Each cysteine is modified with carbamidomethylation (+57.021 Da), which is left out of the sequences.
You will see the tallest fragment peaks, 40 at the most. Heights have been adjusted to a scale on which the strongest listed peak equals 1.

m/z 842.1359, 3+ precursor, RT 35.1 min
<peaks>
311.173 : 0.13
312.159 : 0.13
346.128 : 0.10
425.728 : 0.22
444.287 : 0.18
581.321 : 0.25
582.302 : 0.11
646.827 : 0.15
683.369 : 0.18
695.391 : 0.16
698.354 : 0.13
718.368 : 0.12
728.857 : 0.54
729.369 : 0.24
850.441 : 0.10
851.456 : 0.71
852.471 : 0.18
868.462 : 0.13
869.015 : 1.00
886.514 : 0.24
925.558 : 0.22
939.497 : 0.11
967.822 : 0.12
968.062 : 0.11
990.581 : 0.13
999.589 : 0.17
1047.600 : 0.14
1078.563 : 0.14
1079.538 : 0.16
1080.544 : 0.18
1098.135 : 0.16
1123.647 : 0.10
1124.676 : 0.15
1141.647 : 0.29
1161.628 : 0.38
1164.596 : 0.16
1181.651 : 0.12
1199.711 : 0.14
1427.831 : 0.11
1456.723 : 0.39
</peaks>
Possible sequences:
1. ELSTDELPLVEVSLGGAEKLPVTK: 0.90
Modified residues: none
Share of listed intensity explained: 31%
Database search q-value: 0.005
From protein: Tyrosine--tRNA ligase (tyrS, Q1D838)
Position in protein: 340-363
Protein's organism: Myxococcus xanthus
Ion assignments: 444.287 = y4, 999.589 = y10, 1199.711 = y12 +SL, 1427.831 = y14 +EV, 869.015 = y17²⁺ +PLV, 925.558 = y18²⁺ +L, 1047.600 = y20²⁺ +DE, 1098.135 = y21²⁺ +T, 1141.647 = y22²⁺ +S, 312.159 = b3-H2O, 346.128 = TDE internal

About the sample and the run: Sample: Myxococcus xanthus DK 1622. Conditions of this sample: strain: DK1622 background; material: cells. The peptides come from proteins digested with trypsin. Data were collected with HCD fragmentation on Orbitrap Exploris 480.